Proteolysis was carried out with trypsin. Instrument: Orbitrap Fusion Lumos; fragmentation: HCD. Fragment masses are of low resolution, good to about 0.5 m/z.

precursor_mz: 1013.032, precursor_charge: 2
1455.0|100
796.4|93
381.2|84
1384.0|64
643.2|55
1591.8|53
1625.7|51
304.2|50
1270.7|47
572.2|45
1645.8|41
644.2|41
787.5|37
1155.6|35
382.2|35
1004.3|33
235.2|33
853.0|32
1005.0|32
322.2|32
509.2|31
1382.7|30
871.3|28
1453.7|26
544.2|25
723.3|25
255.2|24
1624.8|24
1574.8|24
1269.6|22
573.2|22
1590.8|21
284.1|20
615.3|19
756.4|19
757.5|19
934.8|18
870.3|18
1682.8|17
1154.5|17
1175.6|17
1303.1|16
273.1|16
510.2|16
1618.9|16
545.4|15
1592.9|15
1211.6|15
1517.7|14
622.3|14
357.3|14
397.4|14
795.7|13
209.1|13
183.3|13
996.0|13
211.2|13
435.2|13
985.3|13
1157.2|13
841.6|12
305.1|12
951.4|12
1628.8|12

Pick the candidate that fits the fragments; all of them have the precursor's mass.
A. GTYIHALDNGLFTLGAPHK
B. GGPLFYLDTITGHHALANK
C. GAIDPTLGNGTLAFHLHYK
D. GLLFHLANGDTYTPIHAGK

A (GTYIHALDNGLFTLGAPHK). Matched ions (b and y): 22 for A, 0 for B, 1 for C and 5 for D.

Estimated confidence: very high
Interpreted peaks: 284.1 = y2, 381.2 = y3, 509.2 = y5, 622.3 = y6, 723.3 = y7, 870.3 = y8, 1154.5 = y11, 1269.6 = y12, 1382.7 = y13, 1453.7 = y14, 1590.8 = y15, 322.2 = b3, 435.2 = b4, 572.2 = b5, 643.2 = b6, 756.4 = b7, 871.3 = b8, 985.3 = b9, 1155.6 = b11, 787.5 = b15++, 304.2 = b3-H2O, 544.2 = a5, 615.3 = a6, 1004.3 = prec-H2O++, 1005.0 = prec-NH3++, 573.2 = b5 M+1